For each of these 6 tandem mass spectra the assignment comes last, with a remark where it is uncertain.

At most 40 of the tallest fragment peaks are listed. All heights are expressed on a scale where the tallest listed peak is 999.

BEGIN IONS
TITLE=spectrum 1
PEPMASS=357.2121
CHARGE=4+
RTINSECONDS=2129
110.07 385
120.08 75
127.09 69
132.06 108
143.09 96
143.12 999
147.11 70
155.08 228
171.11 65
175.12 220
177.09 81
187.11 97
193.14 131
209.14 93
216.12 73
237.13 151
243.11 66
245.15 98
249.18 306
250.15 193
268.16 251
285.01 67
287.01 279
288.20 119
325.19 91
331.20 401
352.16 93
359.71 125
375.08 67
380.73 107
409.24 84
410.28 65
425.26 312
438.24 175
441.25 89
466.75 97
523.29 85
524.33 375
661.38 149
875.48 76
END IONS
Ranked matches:
  [+57.0215]-LPGLIDVHVHLR, probability 70%
Matched peaks:
a1: 143.12
y5^2: 331.20
Imm-H: 110.07
y4: 524.33
y3: 425.26
b2: 268.16
PG internal: 155.08
y1: 175.12
b2-18: 250.15
y7^2: 438.24
VH internal: 237.13
y5: 661.38
y2: 288.20
y6^2: 380.73
DVH internal: 352.16
VH-28 internal: 209.14
b3: 325.19
y7: 875.48
PG-28 internal: 127.09
b1: 171.11

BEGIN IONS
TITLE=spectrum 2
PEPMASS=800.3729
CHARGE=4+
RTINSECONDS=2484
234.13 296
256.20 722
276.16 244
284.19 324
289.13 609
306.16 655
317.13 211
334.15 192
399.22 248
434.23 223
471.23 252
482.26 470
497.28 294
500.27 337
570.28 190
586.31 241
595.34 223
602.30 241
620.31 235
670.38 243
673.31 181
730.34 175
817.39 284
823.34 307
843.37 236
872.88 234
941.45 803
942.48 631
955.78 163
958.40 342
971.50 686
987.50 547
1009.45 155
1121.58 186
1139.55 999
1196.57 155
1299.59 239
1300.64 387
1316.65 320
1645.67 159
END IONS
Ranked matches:
  WFESSGIH[+57.0215]VAALVVGEC[+57.0215]C[+57.0215]PTPSHWSATR, probability 30%
  WFE[+57.0215]SSGIHVAALVVGEC[+57.0215]C[+57.0215]PTPSHWSATR, probability 5%
Matched peaks, taking the likeliest candidate:
y10: 1139.55
y8: 941.45
a2: 306.16
ALV internal: 284.19
y14^2: 823.34
y8^2: 471.23
y2: 276.16
y5-18: 602.30
y11: 1299.59
y5: 620.31
y15^2: 872.88
y4: 434.23
b2: 334.15
y10^2: 570.28
y26^3: 955.78
y14: 1645.67
y21^2: 1196.57

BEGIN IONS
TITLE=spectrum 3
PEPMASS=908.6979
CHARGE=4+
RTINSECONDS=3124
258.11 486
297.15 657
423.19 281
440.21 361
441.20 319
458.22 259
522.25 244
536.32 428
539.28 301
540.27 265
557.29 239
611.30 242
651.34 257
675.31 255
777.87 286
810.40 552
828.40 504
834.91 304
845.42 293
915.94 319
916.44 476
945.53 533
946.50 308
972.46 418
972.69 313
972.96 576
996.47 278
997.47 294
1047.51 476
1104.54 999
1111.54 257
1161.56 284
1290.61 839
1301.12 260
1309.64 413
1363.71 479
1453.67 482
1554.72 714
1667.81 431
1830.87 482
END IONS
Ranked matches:
  QIDTVAAEWPAQTNYLYLTYWGTTH[+57.0215]DLTFR, probability 75%
Matched peaks:
y9: 1104.54
y10: 1290.61
y12: 1554.72
PAQ internal: 297.15
b8-18: 810.40
b8: 828.40
y14: 1830.87
y11: 1453.67
y14^2+i: 916.44
y8: 1047.51
y13: 1667.81
y4: 536.32
y21^2: 1309.64
b4-18: 440.21
b4-17: 441.20
y14^2: 915.94
b5-18: 539.28
b9-18+i: 997.47
y6: 845.42
y12^2: 777.87
y18^2: 1161.56
b9-18: 996.47
b5-17: 540.27
y21-17^2: 1301.12
b4: 458.22
y5: 651.34
b10: 1111.54
PAQTNY internal: 675.31
b6-17: 611.30
b5: 557.29

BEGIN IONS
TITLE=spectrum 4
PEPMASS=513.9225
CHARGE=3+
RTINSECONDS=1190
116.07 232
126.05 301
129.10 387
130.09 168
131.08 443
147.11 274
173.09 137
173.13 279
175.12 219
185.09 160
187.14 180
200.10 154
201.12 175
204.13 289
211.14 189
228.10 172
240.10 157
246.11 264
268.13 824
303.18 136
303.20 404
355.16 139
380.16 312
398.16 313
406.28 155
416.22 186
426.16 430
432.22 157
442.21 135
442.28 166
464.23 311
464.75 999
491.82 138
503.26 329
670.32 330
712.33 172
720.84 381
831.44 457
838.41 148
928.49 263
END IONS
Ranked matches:
  VTAAH[+57.0215]TAEAQAEAGR, probability 50%
  VTAAHTAE[+57.0215]AQAEAGR, probability 20%
Matched peaks, taking the likeliest candidate:
y14^2: 720.84
y13^2: 670.32
y5: 503.26
a2: 173.13
y1: 175.12
b2: 201.12
y14-17^2: 712.33
y4: 432.22
b8: 838.41
y3: 303.18

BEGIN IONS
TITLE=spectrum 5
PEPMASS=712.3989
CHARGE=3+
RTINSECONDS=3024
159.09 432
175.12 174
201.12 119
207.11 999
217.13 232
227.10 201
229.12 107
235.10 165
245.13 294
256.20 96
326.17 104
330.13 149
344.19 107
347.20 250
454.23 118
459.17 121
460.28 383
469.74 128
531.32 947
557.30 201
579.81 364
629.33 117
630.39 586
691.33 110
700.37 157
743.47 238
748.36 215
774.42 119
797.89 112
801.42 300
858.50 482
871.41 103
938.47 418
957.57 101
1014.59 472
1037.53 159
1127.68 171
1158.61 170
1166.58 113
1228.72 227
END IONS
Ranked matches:
  SFPFVSK[+114.0317]TLGVDLVALATR, probability 90%
Error: +3.5 ppm
Matched peaks:
a2: 207.11
y5: 531.32
y6: 630.39
y8: 858.50
y10: 1014.59
y4: 460.28
FP internal: 245.13
y3: 347.20
y7: 743.47
FP-28 internal: 217.13
y12: 1228.72
y1: 175.12
y11: 1127.68
b2: 235.10
DL-28 internal: 201.12
b7^2: 454.23
PFV internal: 344.19
DL internal: 229.12
y9: 957.57

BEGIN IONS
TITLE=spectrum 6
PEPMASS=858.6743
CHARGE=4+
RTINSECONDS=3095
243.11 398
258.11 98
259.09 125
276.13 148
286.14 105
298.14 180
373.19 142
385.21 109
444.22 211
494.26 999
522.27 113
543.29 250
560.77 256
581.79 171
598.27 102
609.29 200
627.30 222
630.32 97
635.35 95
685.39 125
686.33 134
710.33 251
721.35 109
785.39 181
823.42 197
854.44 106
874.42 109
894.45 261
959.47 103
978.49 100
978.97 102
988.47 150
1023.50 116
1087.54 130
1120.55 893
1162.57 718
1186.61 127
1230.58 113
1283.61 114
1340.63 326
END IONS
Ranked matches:
  [+57.0215]-GQPFGAAVSTAGEVVFQTGMVGYPEALTDPSYK, probability 40%
Matched peaks:
y4: 494.26
y10: 1120.55
b2: 243.11
y12: 1340.63
y8: 894.45
y10^2: 560.77
y6: 710.33
PFGAAV internal: 543.29
PEALTD internal: 627.30
PFGAA internal: 444.22
y5: 609.29
y7: 823.42
b8: 785.39
PEA internal: 298.14
FQ internal: 276.13
QPF internal: 373.19
b7: 686.33
y9: 1023.50
y11: 1283.61
b13: 1230.58
GEVV internal: 385.21
GEV internal: 286.14
b6-17: 598.27
AGE internal: 258.11

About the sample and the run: The sample under study is from Homo sapiens. Experimental condition: strain: HepG2; material: cell lysate; genotype: stable expression of FLAG-tagged CAD; treatment: pull-down with bait FLAG-CAD; extract: anti-FLAG M2 affinity purification, on-bead tryptic digest. Enzymatic digestion was performed using trypsin. Tandem mass spectra were obtained on Q Exactive by means of HCD fragmentation.